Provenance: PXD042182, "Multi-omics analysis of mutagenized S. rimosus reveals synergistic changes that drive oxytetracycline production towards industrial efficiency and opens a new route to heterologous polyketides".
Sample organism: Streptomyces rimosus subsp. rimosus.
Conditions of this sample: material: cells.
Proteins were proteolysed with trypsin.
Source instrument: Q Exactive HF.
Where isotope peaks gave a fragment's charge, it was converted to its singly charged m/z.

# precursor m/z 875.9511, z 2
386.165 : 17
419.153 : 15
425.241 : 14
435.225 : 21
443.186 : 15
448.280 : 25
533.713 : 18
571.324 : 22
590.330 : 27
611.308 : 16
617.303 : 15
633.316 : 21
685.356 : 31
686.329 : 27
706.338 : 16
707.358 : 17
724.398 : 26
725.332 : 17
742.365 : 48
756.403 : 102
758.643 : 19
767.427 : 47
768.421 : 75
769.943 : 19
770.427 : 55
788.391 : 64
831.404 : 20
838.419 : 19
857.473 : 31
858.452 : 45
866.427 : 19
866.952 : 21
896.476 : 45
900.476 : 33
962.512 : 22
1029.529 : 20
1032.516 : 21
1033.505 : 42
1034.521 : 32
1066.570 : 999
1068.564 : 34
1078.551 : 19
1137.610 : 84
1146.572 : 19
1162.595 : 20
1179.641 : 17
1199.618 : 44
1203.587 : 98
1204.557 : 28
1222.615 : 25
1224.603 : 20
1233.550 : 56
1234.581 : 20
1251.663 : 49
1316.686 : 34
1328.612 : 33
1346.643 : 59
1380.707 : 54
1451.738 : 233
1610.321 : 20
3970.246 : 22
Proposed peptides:
1. WIAENAGLEGYVITSK (confidence 0.99)
Elemental formula: C80H123N19O25 | Monoisotopic mass: 1749.8938 Da | Bonds covered: 10 of 15 | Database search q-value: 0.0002 | Protein match: Chaperonin GroEL (groL2, A0ABY3Z609) | Location: 453-468 | Organism: Streptomyces rimosus | Observed mass: 1749.888 Da
Annotated peaks: 386.165 -> int. AENA; 448.280 -> y4; 725.332 -> b7-17; 742.365 -> b7; 767.427 -> y7; 838.419 -> b8-17; 866.952 -> parent-18^2; 896.476 -> y8; 1066.570 -> y10; 1137.610 -> y11; 1204.557 -> b11; 1251.663 -> y12; 1380.707 -> y13; 1451.738 -> y14